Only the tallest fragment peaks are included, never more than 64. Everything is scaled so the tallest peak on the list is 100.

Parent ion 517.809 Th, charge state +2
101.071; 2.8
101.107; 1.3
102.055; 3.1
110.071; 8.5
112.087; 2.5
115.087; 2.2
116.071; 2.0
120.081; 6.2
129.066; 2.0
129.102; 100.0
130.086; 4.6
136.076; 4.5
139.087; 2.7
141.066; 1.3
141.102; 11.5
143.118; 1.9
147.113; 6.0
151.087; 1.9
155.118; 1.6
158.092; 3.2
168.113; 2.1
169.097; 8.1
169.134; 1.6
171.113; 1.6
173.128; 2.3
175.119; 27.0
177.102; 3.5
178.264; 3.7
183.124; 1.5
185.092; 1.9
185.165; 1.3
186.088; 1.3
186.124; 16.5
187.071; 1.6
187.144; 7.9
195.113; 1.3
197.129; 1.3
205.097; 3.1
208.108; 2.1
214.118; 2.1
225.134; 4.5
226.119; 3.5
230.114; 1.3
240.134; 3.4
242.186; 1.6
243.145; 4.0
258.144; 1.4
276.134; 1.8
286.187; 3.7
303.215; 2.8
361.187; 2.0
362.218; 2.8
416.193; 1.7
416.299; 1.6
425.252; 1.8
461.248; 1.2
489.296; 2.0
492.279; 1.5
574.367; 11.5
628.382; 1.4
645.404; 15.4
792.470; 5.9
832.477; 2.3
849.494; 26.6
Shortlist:
- GKGFAGTIKR (prob. 99%)
Chemical formula: C46H79N15O12
Theoretical neutral mass: 1033.6033 Da
Explained intensity: 46%
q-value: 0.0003
Observed mass: 1033.603 Da
Order not shown by the fragments: G6-T7
Explained peaks: 175.119: y1 | 303.215: y2 | 416.299: y3 | 574.367: y5 | 645.404: y6 | 792.470: y7 | 849.494: y8 | 425.252: y8²⁺ | 489.296: y9²⁺ | 186.124: b2 | 243.145: b3 | 461.248: b5 | 158.092: y1-NH3 | 286.187: y2-NH3 | 628.382: y6-NH3 | 168.113: b2-H2O | 169.097: b2-NH3 | 225.134: b3-H2O | 226.119: b3-NH3 | 101.071: int AG-CO | 129.066: int AG | 177.102: int GF-CO | 205.097: int GF | 230.114: int AGT | 242.186: int IK | 276.134: int GFA | 101.107: K immonium | 112.087: R-NH3 immonium | 120.081: F immonium

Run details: Cleaved with trypsin. Setup: Orbitrap Fusion Lumos, HCD.